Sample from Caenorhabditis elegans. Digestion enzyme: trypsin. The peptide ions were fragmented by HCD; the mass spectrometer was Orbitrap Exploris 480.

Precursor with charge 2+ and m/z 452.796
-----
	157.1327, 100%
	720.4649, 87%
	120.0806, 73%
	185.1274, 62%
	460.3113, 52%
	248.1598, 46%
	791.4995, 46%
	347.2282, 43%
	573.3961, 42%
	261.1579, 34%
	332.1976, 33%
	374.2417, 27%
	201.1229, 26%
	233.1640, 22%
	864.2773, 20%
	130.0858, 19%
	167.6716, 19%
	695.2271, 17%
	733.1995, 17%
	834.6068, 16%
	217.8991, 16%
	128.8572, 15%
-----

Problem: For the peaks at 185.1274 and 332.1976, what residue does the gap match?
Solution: Measured gap 147.0702 versus residue mass 147.0684: a match to phenylalanine (F).

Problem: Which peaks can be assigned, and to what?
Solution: 157.13 -> a2 | 720.46 -> y6 | 120.08 -> F immonium | 185.13 -> b2 | 460.31 -> y4 | 248.16 -> y2 | 791.50 -> y7 | 347.23 -> y3 | 573.40 -> y5 | 261.16 -> int(FI) | 332.20 -> b3 | 374.24 -> int(FII) | 201.12 -> int(VT) | 233.16 -> int(FI-CO) | 130.09 -> y1-NH3

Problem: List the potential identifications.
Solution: {"LAFIIVTK": "99%"}

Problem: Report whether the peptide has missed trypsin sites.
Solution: The peptide contains none.